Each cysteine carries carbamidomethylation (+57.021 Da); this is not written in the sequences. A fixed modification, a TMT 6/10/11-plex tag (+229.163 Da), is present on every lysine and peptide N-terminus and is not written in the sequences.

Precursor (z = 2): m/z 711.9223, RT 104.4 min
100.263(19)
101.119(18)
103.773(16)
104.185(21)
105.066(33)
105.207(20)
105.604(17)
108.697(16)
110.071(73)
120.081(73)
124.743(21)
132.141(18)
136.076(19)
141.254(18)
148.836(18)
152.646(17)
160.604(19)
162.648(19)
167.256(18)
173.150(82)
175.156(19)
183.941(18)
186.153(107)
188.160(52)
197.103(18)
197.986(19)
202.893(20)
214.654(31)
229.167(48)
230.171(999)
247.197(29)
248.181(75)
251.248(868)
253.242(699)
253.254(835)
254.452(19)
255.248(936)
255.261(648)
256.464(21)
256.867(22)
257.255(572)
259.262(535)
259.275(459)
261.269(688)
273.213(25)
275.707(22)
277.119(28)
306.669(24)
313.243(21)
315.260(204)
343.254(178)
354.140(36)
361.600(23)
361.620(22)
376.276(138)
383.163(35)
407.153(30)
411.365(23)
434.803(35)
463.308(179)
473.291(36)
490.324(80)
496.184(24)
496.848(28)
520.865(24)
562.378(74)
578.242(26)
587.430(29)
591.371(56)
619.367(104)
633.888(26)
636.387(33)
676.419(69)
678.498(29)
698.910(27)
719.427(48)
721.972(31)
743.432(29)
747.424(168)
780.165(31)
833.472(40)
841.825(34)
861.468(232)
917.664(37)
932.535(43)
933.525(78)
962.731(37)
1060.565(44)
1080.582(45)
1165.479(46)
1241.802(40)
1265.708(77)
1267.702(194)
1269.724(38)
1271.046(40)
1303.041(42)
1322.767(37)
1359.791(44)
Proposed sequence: LFEQNVSK 0.90
Modifications: only the fixed ones
Theoretical neutral mass: 1421.8284 Da
Error: +1.1 ppm
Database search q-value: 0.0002
Observed mass: 1421.830 Da
Order not fixed by the main ion series: none
Assigned peaks: {"120.081": "imm F", "230.171": "whole tag", "315.260": "a1", "343.254": "b1", "376.276": "y1", "463.308": "y2", "490.324": "b2", "562.378": "y3", "591.371": "a3", "619.367": "b3", "676.419": "y4", "719.427": "a4", "747.424": "b4", "833.472": "a5", "861.468": "b5", "933.525": "y6", "1080.582": "y7"}

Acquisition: Origin (species): Mytilus galloprovincialis. Conditions of this sample: material: oocytes; multiplexed conditions: seawater control, DMSO 1.5 M, ethylene glycol 1.5 M, each cryoprotectant with flash freezing or monitored slow freezing; fraction: 6. Peptides were generated by digestion with trypsin. Acquisition was done on LTQ Orbitrap Elite.